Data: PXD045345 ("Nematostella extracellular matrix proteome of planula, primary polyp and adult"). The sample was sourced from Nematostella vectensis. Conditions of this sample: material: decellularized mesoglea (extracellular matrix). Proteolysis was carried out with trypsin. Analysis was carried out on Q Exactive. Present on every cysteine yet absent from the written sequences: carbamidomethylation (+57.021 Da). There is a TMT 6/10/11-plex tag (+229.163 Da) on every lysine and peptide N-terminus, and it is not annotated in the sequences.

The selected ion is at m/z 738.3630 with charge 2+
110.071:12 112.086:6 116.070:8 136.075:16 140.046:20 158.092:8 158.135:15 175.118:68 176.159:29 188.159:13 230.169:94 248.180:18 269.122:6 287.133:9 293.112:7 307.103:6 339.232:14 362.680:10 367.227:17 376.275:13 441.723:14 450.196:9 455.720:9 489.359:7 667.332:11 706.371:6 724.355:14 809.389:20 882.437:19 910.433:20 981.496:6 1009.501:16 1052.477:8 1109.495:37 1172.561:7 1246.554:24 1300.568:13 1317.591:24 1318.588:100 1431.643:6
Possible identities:
- HGNEGWVYER (0.99)
PTMs: only the fixed ones
Precursor mass error: -2.8 ppm
Backbone bonds with an ion: 8 of 9
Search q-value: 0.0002
Protein: pyridoxal 5'-phosphate synthase (NEMVEDRAFT_v1g80869, A7RG83)
Species: Nematostella vectensis
Measured neutral mass: 1474.711 Da
Order not fixed by the main ion series: N3-E4
Assigned peaks: 110.07: imm H, 112.09: imm R-NH3, 136.08: imm Y, 158.09: y1-NH3, 175.12: y1, 230.17: intact tag, 287.13: y2-NH3, 293.11: YE internal, 339.23: a1, 362.68: b5^2+, 367.23: b1, 450.20: y3-NH3, 455.72: b6^2+, 667.33: b4, 724.36: b5, 809.39: y6, 882.44: a6, 910.43: b6, 1009.50: b7, 1052.48: y8, 1109.50: y9, 1172.56: b8